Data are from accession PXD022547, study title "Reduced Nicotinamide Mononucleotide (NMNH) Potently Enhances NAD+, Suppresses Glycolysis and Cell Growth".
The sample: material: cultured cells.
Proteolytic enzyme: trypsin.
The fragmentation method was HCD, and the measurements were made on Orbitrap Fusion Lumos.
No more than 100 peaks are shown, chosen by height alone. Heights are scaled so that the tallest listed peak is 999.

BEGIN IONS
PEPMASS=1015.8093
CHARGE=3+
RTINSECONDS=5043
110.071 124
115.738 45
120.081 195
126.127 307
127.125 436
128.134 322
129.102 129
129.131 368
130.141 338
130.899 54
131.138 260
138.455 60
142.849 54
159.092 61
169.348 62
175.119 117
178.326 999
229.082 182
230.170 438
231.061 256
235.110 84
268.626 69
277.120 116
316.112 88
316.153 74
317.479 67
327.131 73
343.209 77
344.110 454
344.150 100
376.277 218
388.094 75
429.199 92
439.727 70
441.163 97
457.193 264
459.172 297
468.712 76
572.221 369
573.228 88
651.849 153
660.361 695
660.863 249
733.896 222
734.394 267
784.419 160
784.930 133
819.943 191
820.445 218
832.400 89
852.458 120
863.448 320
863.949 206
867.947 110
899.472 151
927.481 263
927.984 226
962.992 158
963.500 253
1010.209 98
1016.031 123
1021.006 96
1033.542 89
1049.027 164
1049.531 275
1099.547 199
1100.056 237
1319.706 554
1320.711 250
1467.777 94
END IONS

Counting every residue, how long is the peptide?
The peptide is 26 residues long.

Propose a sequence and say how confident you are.
[+42.0106]-ADDLDFETGDAGASATFPMQC[+57.0215]SALRK[+229.1629], probability 0.99

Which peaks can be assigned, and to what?
376.28  y1 +K[+229.1629]
1319.71  y9
660.36  y9^2+
733.90  y10^2+ +F
784.42  y11^2+ +T
819.94  y12^2+ +A
863.45  y13^2+ +S
927.48  y15^2+ +GA
962.99  y16^2+ +A
1049.03  y18^2+ +GD
1099.55  y19^2+ +T
229.08  b2 +[+42.0106]-AD
344.11  b3 +D
457.19  b4 +L
572.22  b5 +D
651.85  y9-NH3^2+
316.11  a3
429.20  a4
231.06  DD internal
277.12  FE internal
459.17  DDLD internal
120.08  immonium F
230.17  intact tag
126.13  reporter
127.13  reporter
128.13  reporter
129.13  reporter
130.14  reporter
131.14  reporter
573.23  b5 iso1
660.86  y9^2+ iso1
734.39  y10^2+ iso1
820.45  y12^2+ iso1
863.95  y13^2+ iso1
927.98  y15^2+ iso1
963.50  y16^2+ iso1
1049.53  y18^2+ iso1
1100.06  y19^2+ iso1
1320.71  y9 iso1

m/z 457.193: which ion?
That's b4 at m/z 457.193, in other words the first 4 residues (ADDL), charge 1+.

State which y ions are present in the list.
y1, y9, y10, y11, y12, y13, y15, y16, y18 and y19.

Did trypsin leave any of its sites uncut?
1, namely after R25.